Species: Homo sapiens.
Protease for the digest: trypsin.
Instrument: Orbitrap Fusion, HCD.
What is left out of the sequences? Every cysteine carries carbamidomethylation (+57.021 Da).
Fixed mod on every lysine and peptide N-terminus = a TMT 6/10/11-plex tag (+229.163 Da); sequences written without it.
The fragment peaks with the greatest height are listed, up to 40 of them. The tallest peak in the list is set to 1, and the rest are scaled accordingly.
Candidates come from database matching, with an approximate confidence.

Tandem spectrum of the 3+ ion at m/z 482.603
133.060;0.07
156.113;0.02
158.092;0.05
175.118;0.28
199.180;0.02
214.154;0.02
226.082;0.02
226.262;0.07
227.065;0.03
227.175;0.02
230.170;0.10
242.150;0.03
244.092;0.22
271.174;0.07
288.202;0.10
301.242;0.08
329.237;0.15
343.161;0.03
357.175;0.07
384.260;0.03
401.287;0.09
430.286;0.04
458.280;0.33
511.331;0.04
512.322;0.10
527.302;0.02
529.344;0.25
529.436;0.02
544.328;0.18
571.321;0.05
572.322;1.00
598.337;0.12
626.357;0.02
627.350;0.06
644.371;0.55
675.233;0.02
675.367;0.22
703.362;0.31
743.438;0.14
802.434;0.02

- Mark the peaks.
  175.118 (y1+); 288.202 (y2+); 401.287 (y3+); 529.344 (y4+); 644.371 (y5+); 743.438 (y6+); 329.237 (b1+); 458.280 (b2+); 572.322 (b3+); 703.362 (b4+); 802.434 (b5+); 158.092 (y1-NH3+); 271.174 (y2-NH3+); 384.260 (y3-NH3+); 511.331 (y4-H2O+); 512.322 (y4-NH3+); 626.357 (y5-H2O+); 301.242 (a1+); 430.286 (a2+); 544.328 (a3+); 675.367 (a4+); 199.180 (int. LL-CO); 214.154 (int. QL-CO); 226.082 (int. EN-H2O); 227.175 (int. LL); 242.150 (int. QL); 244.092 (int. EN); 343.161 (int. VDQ); 357.175 (int. DQL); 230.170 (intact tag)

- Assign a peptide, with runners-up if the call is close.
  1) VENMVDQLLR: 99%